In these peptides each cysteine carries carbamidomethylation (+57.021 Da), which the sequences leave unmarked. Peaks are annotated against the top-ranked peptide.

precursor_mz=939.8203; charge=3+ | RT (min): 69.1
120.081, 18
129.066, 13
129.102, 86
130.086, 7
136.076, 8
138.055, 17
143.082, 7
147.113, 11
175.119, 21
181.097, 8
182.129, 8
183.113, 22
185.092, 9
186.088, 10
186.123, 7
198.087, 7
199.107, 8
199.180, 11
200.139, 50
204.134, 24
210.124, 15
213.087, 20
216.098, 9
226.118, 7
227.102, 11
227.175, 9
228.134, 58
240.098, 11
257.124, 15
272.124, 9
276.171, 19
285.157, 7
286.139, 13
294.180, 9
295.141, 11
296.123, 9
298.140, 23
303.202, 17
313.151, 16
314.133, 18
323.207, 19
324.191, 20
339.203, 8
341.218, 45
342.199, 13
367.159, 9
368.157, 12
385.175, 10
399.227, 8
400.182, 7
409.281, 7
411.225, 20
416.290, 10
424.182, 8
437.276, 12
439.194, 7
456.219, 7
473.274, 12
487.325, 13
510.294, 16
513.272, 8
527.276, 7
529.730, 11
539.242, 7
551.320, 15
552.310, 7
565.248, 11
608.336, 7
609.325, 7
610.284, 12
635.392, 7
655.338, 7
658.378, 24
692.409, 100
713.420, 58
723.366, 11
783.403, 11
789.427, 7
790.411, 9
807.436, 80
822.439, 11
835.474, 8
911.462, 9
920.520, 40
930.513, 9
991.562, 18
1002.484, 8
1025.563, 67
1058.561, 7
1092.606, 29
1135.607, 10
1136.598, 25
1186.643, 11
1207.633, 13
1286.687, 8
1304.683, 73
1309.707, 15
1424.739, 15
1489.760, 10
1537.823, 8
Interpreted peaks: 120.081 -> imm(F), 175.119 -> y1, 257.124 -> int(AGQ), 276.171 -> b2, 286.139 -> int(LN(deam)G), 294.180 -> b5++, 296.123 -> int(PDT-H2O), 314.133 -> int(PDT), 385.175 -> int(PDTA), 399.227 -> int(PTLS), 456.219 -> int(QQQA), 635.392 -> y5, 655.338 -> int(PTLSQQ), 692.409 -> y6, 789.427 -> y7-H2O, 790.411 -> y7-NH3, 807.436 -> y7, 920.520 -> y8, 930.513 -> b8, 991.562 -> y9, 1058.561 -> b9, 1092.606 -> y10, 1207.633 -> y11, 1286.687 -> y12-H2O, 1304.683 -> y12, 1489.760 -> y14
Top hit: FKPTLSQQQQAAGQPDTALN(deam)GSFIIR
Probability: 0.99
Competing matches: none in contention
Modifications: deamidation on N20; Precursor mass error: -2.4 ppm; Share of listed intensity explained: 33%; Cleavages seen: 14 of 25; Residues whose order the peaks leave open: F1-K2, P3-L5, S6-Q8, Q10-A12, G13-Q14, S22-I25

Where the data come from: The digest was prepared with trypsin. MS used: Q Exactive.